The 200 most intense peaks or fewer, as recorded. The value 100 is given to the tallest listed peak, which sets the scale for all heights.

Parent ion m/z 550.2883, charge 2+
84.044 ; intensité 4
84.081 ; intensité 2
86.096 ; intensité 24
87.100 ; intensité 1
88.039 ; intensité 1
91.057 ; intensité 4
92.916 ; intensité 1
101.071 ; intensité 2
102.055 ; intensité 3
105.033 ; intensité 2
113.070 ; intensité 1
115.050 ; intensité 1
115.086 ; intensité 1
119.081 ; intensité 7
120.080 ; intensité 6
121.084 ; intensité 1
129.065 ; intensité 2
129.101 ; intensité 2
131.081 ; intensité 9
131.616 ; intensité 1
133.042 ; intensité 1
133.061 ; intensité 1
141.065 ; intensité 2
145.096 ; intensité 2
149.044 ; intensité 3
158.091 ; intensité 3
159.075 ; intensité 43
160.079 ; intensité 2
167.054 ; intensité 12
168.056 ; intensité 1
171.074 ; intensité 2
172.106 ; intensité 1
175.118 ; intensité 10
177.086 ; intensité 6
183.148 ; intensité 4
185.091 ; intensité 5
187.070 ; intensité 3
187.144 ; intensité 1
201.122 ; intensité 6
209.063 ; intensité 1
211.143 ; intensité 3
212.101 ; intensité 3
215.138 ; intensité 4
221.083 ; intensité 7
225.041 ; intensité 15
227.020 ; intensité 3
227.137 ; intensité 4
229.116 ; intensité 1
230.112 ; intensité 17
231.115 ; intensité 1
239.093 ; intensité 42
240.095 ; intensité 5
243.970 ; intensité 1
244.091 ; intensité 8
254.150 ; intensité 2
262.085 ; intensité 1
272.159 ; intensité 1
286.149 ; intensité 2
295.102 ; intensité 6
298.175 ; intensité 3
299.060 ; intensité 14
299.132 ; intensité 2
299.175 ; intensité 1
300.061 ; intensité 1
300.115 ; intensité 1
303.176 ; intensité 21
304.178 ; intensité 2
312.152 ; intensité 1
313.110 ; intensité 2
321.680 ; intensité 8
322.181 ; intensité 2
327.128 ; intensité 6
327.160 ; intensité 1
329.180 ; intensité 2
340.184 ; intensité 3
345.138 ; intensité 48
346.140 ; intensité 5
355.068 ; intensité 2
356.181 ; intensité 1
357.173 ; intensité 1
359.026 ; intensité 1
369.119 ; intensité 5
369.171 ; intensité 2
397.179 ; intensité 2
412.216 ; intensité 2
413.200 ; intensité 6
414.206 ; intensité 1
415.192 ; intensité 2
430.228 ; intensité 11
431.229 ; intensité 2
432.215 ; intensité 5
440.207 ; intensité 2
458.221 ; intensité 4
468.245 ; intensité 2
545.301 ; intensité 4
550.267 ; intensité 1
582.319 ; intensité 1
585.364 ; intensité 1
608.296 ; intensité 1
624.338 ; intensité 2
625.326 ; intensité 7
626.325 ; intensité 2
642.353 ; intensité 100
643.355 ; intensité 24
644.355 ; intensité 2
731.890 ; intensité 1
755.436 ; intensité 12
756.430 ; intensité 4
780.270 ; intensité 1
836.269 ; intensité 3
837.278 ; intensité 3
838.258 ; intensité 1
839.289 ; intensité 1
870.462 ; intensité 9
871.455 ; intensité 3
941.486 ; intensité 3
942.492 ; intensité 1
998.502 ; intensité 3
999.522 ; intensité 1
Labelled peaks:
84.044: E-H2O immonium
86.096: L/I immonium
87.100: L/I immonium+i
88.039: D immonium
101.071: Q immonium
102.055: E immonium
129.065: int(GA)
131.081: a(2)
141.065: b(2)-H2O
158.091: y(1)-NH3
159.075: b(2)
160.079: b(2)+i
175.118: y(1)
183.148: int(IP-CO)
187.070: int(AD)
201.122: int(DI-CO)
211.143: int(IP)
212.101: b(3)-H2O
229.116: int(DI)
230.112: b(3)
231.115: b(3)+i
244.091: int(GAD)
286.149: y(2)-NH3
303.176: y(2)
304.178: y(2)+i
321.680: y(5)^2
322.181: y(5)^2+i
327.128: b(4)-H2O
340.184: int(PIE)
345.138: b(4)
346.140: b(4)+i
357.173: int(GADI)
414.206: y(3)-H2O
415.192: y(3)-NH3
430.228: a(5)
431.229: a(5)+i
432.215: y(3)
440.207: b(5)-H2O
458.221: b(5)
468.245: int(PIEQ)
545.301: y(4)
624.338: y(5)-H2O
625.326: y(5)-NH3
626.325: y(5)-NH3+i
642.353: y(5)
643.355: y(5)+i
644.355: y(5)+2i
755.436: y(6)
870.462: y(7)
Likeliest peptide: TGADIPIEQR
Conf.: confident
Modified residues: none; Chemical formula: C46H78N14O17; Theoretical neutral mass: 1098.5669 Da; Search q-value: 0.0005; Protein: Methylthioribose-1-phosphate isomerase (mtnA, A0A0K2GCA0); Residues: 279-288; Measured neutral mass: 1098.562 Da; Residues the ladder does not order: T1-G2

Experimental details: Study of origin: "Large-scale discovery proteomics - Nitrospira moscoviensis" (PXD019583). The origin of the sample is Nitrospira moscoviensis. Conditions of this sample: run type: fraction series; strain: M-1; genome: NZ_CP011801.1; material: cells; medium: NOB mineral salts medium with nitrite; setting: membrane bioreactor, steady state; extract: soluble protein fraction, high pH reversed-phase fractionated; fraction: high pH fraction 1. Enzyme: trypsin. Data were collected on Q Exactive.